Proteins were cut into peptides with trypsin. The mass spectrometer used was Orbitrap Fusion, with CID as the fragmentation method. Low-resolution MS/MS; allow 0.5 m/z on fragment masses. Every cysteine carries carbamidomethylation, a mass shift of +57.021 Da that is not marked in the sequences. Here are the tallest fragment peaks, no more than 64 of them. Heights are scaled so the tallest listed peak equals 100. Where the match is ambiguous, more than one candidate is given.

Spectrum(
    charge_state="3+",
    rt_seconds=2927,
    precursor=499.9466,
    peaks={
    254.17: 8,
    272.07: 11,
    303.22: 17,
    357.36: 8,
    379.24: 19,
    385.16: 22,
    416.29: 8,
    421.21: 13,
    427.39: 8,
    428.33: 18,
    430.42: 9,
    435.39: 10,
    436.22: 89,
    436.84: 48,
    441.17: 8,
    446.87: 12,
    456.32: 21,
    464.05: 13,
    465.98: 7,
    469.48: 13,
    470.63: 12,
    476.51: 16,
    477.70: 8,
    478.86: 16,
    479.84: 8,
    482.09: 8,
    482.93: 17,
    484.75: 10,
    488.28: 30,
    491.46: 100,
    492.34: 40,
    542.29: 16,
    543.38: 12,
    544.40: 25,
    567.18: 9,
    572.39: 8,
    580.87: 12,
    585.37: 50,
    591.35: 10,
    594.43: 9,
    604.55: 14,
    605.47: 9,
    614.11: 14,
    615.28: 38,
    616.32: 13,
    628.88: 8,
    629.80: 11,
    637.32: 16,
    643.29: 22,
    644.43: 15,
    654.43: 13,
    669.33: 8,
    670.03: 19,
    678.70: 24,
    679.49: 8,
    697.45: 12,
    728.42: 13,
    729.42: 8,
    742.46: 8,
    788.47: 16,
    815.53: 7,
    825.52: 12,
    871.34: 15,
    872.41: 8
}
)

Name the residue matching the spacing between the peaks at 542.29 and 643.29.
The separation is 101.00, consistent with threonine (T) at residue mass 101.05.

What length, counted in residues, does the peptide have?
13 residues long.

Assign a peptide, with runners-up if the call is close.
AAETQKLLTYGFR (secure, 98%)

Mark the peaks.
y11(2+): 678.70
y5: 643.29
y3: 379.24
b8(2+): 428.33
y4: 542.29
b9(2+): 478.86
y10(2+): 614.11
b3: 272.07
y7(2+): 435.39
y11-H2O(2+): 669.33
b3-H2O: 254.17
b7: 742.46